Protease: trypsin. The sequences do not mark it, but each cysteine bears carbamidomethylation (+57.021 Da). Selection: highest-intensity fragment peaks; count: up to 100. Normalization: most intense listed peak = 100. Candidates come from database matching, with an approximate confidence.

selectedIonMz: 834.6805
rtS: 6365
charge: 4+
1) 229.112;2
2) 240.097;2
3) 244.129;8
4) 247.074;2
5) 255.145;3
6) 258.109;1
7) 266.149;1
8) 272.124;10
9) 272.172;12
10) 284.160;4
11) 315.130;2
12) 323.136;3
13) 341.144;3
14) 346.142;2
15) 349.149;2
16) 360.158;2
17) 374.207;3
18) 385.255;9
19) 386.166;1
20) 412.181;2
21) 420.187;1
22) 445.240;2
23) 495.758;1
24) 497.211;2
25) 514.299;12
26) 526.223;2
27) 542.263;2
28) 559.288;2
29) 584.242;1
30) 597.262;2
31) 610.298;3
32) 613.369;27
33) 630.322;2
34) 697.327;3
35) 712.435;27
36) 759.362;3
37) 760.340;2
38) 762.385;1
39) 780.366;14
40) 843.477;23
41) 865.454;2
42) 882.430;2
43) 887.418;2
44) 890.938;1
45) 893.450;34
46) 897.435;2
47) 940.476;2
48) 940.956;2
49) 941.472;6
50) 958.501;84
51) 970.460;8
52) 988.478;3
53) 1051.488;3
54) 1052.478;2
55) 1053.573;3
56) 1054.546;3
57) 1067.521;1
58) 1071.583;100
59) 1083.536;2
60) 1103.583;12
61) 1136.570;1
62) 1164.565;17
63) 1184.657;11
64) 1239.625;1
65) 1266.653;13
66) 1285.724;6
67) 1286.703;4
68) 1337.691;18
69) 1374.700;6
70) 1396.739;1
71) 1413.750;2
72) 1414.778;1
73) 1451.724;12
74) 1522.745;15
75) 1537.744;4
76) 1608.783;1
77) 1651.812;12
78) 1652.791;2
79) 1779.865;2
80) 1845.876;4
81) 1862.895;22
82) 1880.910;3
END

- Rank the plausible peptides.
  {"DGVPVSPFHDIPLYANAEQTILN(+0.98)MVVEIPR": "99%"}

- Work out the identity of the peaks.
  int(EQ-H2O)	240.10
a3	244.13
int(N(+0.98)M)	247.07
y2-NH3	255.15
int(EQ)	258.11
int(PVS-H2O)	266.15
b3	272.12
y2	272.17
int(PVS)	284.16
int(NAE)	315.13
int(N(+0.98)MV)	346.14
int(YAN)	349.15
int(LN(+0.98)M)	360.16
int(PLY)	374.21
y3	385.26
int(ANAE)	386.17
int(YANA)	420.19
int(PFHD)	497.21
y4	514.30
int(PLYAN)	559.29
int(PFHDI)	610.30
y5	613.37
int(PLYANA)	630.32
y6	712.44
y7	843.48
b17^2	897.44
y8-H2O	940.48
y8-NH3	941.47
y8	958.50
b10	1051.49
y9-H2O	1053.57
y9-NH3	1054.55
b20-H2O^2	1067.52
y9	1071.58
a11	1136.57
b11	1164.57
y10	1184.66
y11	1285.72
b13	1374.70
y12-NH3	1396.74
y12	1413.75
b14	1537.74
b15	1608.78